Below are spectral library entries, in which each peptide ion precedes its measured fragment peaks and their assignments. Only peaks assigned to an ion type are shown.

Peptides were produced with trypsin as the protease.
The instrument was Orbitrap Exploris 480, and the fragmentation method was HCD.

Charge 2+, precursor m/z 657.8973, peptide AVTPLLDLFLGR
1) 143.12	352 <a2>
2) 158.09	20 <y1-NH3>
3) 171.11	490 <b2>
4) 175.12	23 <y1>
5) 181.10	24 <int(TP-H2O)>
6) 183.15	251 <int(PL-CO)>
7) 199.11	66 <int(TP)>
8) 201.13	33 <int(VT)>
9) 211.15	225 <int(PL)>
10) 232.14	48 <y2>
11) 272.16	185 <b3>
12) 294.18	36 <int(TPL-H2O)>
13) 312.19	85 <int(TPL)>
14) 324.23	68 <int(PLL)>
15) 345.23	55 <y3>
16) 425.28	35 <int(TPLL)>
17) 439.26	97 <int(PLLD)>
18) 492.30	146 <y4>
19) 522.32	600 <y9²⁺>
20) 552.34	36 <int(PLLDL)>
21) 563.83	97 <y10-H2O²⁺>
22) 572.84	173 <y10²⁺>
23) 577.37	20 <b6-H2O>
24) 605.38	270 <y5>
25) 613.37	34 <y11-H2O²⁺>
26) 720.41	541 <y6>
27) 833.49	681 <y7>
28) 946.58	355 <y8>
29) 1043.63	999 <y9>
30) 1144.68	208 <y10>
Probability correct: 99%

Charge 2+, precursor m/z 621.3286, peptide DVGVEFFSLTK
1) 102.06	16 <imm. E>
2) 120.08	59 <imm. F>
3) 129.10	144 <y1-H2O>
4) 147.11	43 <y1>
5) 157.10	80 <int(VG)>
6) 187.11	999 <a2>
7) 201.12	76 <int(SL)>
8) 215.10	290 <b2>
9) 229.12	92 <int(VE)>
10) 248.16	77 <y2>
11) 272.13	350 <b3>
12) 277.12	25 <int(EF)>
13) 286.14	31 <int(GVE)>
14) 343.20	58 <a4>
15) 361.25	52 <y3>
16) 371.19	34 <b4>
17) 382.18	16 <int(FFS)>
18) 424.19	18 <int(EFF)>
19) 448.28	129 <y4>
20) 500.24	20 <b5>
21) 511.22	17 <int(EFFS)>
22) 595.35	138 <y5>
23) 742.42	189 <y6>
24) 853.44	70 <y7-H2O>
25) 871.46	464 <y7>
26) 970.53	61 <y8>
27) 1009.53	37 <y9-H2O>
28) 1027.55	540 <y9>
Probability correct: 99%